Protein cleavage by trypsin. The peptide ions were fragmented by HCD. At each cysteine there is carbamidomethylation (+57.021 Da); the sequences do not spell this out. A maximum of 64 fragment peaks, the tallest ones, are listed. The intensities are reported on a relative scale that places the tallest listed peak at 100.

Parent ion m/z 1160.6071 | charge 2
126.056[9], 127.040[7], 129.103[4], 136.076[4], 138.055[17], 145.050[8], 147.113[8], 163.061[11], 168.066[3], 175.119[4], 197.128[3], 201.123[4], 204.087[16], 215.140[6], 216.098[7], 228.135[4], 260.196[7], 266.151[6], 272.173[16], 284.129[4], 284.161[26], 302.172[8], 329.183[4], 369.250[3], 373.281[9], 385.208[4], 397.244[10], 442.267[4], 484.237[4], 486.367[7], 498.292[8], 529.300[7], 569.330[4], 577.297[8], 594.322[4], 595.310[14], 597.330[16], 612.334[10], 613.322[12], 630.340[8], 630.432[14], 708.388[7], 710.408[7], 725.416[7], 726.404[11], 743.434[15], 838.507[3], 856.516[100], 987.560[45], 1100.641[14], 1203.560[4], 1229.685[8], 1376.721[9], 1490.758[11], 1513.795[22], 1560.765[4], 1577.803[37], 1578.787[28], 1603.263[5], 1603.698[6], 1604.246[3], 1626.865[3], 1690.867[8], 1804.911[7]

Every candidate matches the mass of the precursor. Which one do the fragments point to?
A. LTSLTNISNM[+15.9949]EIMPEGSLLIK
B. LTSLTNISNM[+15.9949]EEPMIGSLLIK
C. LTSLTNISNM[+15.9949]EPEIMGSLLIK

It's A: LTSLTNISNM[+15.9949]EIMPEGSLLIK. The b and y ions that match come to 17 for A, 15 for B and 15 for C.

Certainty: 90%
Fragment assignments:
147.113 y1
260.196 y2
373.281 y3
486.367 y4
856.516 y8
987.560 y9
1100.641 y10
1229.685 y11
1376.721 y12
1490.758 y13
1577.803 y14
1690.867 y15
1804.911 y16
215.140 b2
302.172 b3
630.340 b6
743.434 b7
129.103 y1-H2O
838.507 y8-H2O
1513.795 y14-CH4SO
1560.765 y14-NH3
197.128 b2-H2O
284.161 b3-H2O
397.244 b4-H2O
498.292 b5-H2O
612.334 b6-H2O
613.322 b6-NH3
725.416 b7-H2O
726.404 b7-NH3
1203.560 b11-NH3
201.123 int SL
216.098 int TN
228.135 int NI
329.183 int LTN
442.267 int LTNI
597.330 int PEGSLL